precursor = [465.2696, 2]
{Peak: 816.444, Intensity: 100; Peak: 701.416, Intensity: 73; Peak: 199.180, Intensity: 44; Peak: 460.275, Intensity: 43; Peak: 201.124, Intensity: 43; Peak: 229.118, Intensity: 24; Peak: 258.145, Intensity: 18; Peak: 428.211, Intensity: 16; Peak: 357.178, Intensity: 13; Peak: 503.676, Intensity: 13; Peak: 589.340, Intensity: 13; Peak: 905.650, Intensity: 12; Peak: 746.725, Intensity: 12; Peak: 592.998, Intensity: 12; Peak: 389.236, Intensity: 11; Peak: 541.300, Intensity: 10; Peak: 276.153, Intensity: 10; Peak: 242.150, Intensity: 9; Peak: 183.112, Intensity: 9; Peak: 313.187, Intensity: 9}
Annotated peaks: 276.153 [y2], 389.236 [y3], 460.275 [y4], 701.416 [y6], 816.444 [y7], 229.118 [b2], 541.300 [b5], 258.145 [y2-18], 201.124 [a2], 242.150 [internal LQ], 313.187 [internal LQA], 357.178 [internal DLQ], 428.211 [internal DLQA]
Putative peptide: LDLQALEK
Reliability: 0.99
Other possibilities: none in contention
PTMs: none
Theoretical neutral mass: 928.5229 Da
Error: +1.8 ppm
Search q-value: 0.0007
Organism: Homo sapiens

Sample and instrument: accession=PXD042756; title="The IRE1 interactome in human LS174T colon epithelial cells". This one is from Homo sapiens. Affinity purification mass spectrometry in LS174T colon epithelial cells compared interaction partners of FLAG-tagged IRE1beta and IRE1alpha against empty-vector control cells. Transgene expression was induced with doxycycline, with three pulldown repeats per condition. Recorded for this sample: strain: LS174T; material: colon epithelial cell line. The digest was prepared with trypsin. Measurements were performed with Q Exactive as the instrument. Processing: isotope clusters collapsed and converted to charge 1; other peaks left as measured.